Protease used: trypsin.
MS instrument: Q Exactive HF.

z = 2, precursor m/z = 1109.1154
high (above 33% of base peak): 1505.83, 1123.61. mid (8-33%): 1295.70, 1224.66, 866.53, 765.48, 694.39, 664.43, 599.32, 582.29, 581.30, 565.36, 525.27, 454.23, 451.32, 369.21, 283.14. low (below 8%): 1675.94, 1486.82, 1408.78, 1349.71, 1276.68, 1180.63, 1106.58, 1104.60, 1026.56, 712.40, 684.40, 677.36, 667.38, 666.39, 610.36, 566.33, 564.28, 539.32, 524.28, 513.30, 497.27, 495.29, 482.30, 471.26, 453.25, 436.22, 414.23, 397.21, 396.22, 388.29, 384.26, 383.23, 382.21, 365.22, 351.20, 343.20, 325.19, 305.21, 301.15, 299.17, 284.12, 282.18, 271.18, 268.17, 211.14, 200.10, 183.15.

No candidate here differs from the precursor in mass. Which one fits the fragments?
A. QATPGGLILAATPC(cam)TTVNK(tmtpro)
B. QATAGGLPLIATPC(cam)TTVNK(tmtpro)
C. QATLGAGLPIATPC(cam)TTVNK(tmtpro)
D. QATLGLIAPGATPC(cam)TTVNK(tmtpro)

Candidate C. Matched fragment ions of the b and y series: 11 for A, 13 for B, 18 for C and 13 for D.

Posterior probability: 99%
Peak labels: 1123.61 [y7]; 1505.83 [y11]; 565.36 [y2]; 1224.66 [y8]; 1295.70 [y9]; 581.30 [b7-18]; 694.39 [b8-18]; 451.32 [y1]; 664.43 [y3]; 765.48 [y4]; 582.29 [b7-17]; 454.23 [b5-17]; 866.53 [y5]; 283.14 [b3-18]; 599.32 [b7]; 525.27 [b6-17]; 712.40 [b8]; 200.10 [b2]; 396.22 [b4-18]; 1106.58 [y7-17]; 453.25 [b5-18]; 183.15 [internal LP-28]; 301.15 [b3]; 383.23 [internal PIAT]; 299.17 [internal LGAG]; 282.18 [internal PIA]; 1026.56 [y6]; 684.40 [a8]; 524.28 [b6-18]; 211.14 [internal LP]; 397.21 [b4-17]; 471.26 [b5]; 268.17 [internal GLP]; 414.23 [b4]; 305.21 [whole tag]; 1408.78 [y10]; 343.20 [internal ATLG]; 1675.94 [y13]; 284.12 [b3-17]